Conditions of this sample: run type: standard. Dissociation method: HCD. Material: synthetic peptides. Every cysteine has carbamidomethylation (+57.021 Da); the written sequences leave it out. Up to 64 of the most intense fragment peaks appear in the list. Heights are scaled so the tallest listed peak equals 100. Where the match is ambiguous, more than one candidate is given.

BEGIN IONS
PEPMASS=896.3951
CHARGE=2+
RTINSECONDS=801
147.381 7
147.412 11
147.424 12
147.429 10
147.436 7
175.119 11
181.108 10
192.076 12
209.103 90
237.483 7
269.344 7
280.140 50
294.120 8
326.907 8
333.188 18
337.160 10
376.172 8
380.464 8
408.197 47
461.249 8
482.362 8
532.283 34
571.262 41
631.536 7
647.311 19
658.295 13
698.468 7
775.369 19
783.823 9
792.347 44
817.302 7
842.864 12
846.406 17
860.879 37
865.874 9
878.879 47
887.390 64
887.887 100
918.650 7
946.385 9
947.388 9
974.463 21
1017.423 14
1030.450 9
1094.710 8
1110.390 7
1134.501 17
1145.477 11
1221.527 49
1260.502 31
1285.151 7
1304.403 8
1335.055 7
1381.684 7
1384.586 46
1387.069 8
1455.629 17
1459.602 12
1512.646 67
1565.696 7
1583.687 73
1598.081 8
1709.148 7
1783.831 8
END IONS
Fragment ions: y1 (175.119); a2 (181.108); b2 (209.103); b3 (280.140); y3 (333.188); b4 (337.160); b5 (408.197); y4 (461.249); y5 (532.283); b6 (571.262); y6 (647.311); b7 (658.295); y7 (775.369); y15^2+ (792.347); y8 (846.406); y16^2+ (860.879); parent-18^2+ (887.390); parent-17^2+ (887.887); b9 (946.385); b9 isotope (947.388); y9 (974.463); b10 (1017.423); y10 (1134.501); b11 (1145.477); y11 (1221.527); b12 (1260.502); y12 (1384.586); y13 (1455.629); b14 (1459.602); y14 (1512.646); y15 (1583.687)
Peptide candidates:
1) AHAGAYSCQAQDAQGTR (confident, 99%)
Theoretical neutral mass: 1790.7754 Da | Measured neutral mass: 1790.776 Da